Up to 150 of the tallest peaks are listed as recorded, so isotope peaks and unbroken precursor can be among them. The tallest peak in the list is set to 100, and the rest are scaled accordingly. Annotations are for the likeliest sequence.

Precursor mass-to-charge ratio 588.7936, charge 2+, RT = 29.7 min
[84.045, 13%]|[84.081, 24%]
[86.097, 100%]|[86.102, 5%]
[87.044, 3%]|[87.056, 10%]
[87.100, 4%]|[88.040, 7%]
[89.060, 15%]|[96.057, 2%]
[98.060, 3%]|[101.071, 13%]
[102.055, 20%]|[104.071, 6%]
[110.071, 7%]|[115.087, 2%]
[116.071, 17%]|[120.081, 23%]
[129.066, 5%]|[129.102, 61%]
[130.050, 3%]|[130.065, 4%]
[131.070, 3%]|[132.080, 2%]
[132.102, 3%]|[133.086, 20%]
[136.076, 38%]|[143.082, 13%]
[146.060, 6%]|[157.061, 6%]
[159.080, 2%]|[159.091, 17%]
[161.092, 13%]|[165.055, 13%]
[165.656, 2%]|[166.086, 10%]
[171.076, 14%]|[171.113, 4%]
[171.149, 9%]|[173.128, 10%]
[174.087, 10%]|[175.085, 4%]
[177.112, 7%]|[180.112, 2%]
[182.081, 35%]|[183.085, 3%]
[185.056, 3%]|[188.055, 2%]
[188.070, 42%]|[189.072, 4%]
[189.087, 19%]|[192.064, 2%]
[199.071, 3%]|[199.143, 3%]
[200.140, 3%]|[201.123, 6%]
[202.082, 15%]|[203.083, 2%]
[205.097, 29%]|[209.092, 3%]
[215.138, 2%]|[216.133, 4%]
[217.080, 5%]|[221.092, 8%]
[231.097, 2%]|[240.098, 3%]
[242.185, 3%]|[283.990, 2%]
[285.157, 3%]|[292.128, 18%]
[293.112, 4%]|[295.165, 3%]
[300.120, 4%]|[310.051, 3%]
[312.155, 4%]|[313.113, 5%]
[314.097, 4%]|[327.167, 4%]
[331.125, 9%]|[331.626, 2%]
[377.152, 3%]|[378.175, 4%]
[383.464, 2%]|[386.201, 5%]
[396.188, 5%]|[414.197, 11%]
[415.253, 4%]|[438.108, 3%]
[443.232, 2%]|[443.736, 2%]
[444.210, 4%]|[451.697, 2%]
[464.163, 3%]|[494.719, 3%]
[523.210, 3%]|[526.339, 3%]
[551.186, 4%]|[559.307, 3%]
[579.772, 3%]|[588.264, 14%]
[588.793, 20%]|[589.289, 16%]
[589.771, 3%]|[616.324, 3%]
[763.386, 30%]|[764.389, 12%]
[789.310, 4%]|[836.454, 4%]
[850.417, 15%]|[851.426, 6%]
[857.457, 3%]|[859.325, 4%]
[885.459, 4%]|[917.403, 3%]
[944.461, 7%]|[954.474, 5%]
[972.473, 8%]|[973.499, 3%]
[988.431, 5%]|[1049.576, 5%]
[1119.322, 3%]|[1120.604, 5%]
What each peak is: 763.386 is y6 | 205.097 is y1 | 84.081 is K-NH3 immonium | 120.081 is F immonium | 588.793 is p^2 | 292.128 is y2 | 159.091 is W immonium | 589.289 is p^2 iso1 | 850.417 is y7 | 171.076 is a2 | 101.071 is Q immonium | 84.045 is a1 | 764.389 is y6 iso1 | 414.197 is b4 | 851.426 is y7 iso1 | 954.474 is b9-H2O | 386.201 is a4 | 396.188 is b4-H2O | 885.459 is b8 | 327.167 is b3 | 199.071 is b2 | 857.457 is a8 | 443.232 is b8^2 | 443.736 is b8^2 iso1
Sequence: [Gln->pyro-Glu]-QSKSPRFASW, 0.99
Mods: cyclisation to pyroglutamate on the N-terminus; Formula: C54H77N15O15; Calculated monoisotopic mass: 1175.5724 Da; Precursor mass error: +0.2 ppm; Bond coverage: 5 of 9; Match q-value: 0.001; Observed mass: 1175.573 Da

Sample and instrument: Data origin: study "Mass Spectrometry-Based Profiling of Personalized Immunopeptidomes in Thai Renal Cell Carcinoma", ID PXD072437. Sample: Homo sapiens. Immunopeptidomes of renal cell carcinoma tumours from 13 patients were profiled to find tumour-specific HLA class I ligands and neoantigens. Patient exome sequencing gave personalised protein databases. Peptides were identified by database search and de novo sequencing, and each tumour's peptides were fractionated and run as a fraction series. Conditions of this sample: material: kidney tumour tissue; clinical group: renal cell carcinoma; extract: HLA class I immunopeptides (W6/32 immunoprecipitation); fraction: 3. Undigested sample; no protease applied. For these measurements the instrument was Q Exactive HF.